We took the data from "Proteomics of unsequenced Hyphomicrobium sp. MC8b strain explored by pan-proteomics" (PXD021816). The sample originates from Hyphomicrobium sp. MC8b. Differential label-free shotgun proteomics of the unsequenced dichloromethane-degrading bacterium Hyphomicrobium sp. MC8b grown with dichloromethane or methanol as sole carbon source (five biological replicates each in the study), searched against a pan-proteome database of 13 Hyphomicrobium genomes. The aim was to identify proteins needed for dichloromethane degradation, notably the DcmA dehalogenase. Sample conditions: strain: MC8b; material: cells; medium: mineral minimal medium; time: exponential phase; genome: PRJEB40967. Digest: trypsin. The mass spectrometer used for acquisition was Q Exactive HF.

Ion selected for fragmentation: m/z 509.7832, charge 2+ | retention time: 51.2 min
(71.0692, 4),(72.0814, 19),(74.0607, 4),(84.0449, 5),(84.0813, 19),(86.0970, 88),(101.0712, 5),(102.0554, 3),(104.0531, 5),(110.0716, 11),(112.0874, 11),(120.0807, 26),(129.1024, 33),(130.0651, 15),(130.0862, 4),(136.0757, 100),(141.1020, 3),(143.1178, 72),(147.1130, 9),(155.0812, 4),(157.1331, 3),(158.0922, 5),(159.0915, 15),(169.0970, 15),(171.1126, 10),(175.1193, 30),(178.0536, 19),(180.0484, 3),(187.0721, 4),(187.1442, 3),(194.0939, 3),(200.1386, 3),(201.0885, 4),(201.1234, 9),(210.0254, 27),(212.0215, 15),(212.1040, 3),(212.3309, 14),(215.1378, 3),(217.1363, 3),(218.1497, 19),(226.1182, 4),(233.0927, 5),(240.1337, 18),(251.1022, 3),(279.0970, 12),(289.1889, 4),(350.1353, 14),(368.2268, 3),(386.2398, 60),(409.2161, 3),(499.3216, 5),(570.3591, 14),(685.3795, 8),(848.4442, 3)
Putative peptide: GLYDALPAAK
Confidence in the match: 99%
Modified residues: none; Formula: C47H75N11O14; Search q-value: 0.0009; Residues whose order the peaks leave open: G1-L2
Assignments: [(147.1130, "y1+"), (218.1497, "y2+"), (289.1889, "y3+"), (386.2398, "y4+"), (499.3216, "y5+"), (570.3591, "y6+"), (685.3795, "y7+"), (848.4442, "y8+"), (171.1126, "b2+"), (129.1024, "y1-H2O+"), (130.0862, "y1-NH3+"), (200.1386, "y2-H2O+"), (201.1234, "y2-NH3+"), (368.2268, "y4-H2O+"), (143.1178, "a2+"), (141.1020, "internal PA-CO"), (169.0970, "internal PA"), (187.0721, "internal DA"), (240.1337, "internal PAA"), (251.1022, "internal YD-CO"), (279.0970, "internal YD"), (350.1353, "internal YDA"), (84.0813, "Imm-K-NH3"), (86.0970, "Imm-L/I"), (136.0757, "Imm-Y")]